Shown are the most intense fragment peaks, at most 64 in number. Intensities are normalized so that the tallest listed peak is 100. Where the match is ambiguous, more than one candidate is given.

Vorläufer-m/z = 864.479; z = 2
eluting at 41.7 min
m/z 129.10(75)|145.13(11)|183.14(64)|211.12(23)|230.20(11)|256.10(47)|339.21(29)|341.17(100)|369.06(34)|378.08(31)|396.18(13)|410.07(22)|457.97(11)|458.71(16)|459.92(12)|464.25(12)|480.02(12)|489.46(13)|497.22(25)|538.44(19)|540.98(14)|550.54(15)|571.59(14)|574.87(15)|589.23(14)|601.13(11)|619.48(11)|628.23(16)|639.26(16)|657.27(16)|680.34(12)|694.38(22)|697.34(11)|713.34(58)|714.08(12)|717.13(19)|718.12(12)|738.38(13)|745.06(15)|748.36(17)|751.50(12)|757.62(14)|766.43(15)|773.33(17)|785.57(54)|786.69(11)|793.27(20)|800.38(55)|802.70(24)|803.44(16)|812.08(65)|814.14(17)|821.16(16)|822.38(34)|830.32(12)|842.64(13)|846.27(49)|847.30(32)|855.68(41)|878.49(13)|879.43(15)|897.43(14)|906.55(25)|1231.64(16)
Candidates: {"TGPIKPQAIKTEETKS": "99%"}
PTMs: none
Molecular formula: C75H130N20O26
Bond coverage: 9 of 15
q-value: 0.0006
From protein: Protein PRRC2C (Prrc2c, Q3TLH4)
Precursor neutral mass: 1726.943 Da
Residues the ladder does not order: P6-A8, K10-E12, E13-K15
Marked peaks: 341.17 [a4+] | 812.08 [b15++] | 785.57 [y14++] | 256.10 [b3+] | 855.68 [prec-H2O++] | 369.06 [b4+] | 822.38 [y7+] | 906.55 [b9+] | 497.22 [b5+] | 694.38 [y6+ or a7+] | 793.27 [b8+] | 814.14 [y15++] | 1231.64 [y11+] | 680.34 [y12++] | 464.25 [y4+]

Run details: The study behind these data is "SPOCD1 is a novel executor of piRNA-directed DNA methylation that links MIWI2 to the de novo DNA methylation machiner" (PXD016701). Organism(s): Mus musculus. The study asks how the piRNA-guided protein MIWI2 directs de novo DNA methylation of young transposable elements in male foetal germ cells. Anti-HA affinity purifications from foetal testes of mice carrying HA-tagged SPOCD1 were compared with the same purification from wild-type testes to find SPOCD1-associated proteins, with lysates treated with benzonase. Sample details: material: foetal testis; time: embryonic day 16.5; genotype: wild type; treatment: benzonase; extract: anti-HA immunoprecipitation. Peptides were generated by digestion with trypsin. Mass spectrometer Orbitrap Fusion Lumos, fragmentation HCD. MS2 resolution: low (0.5 m/z tolerance).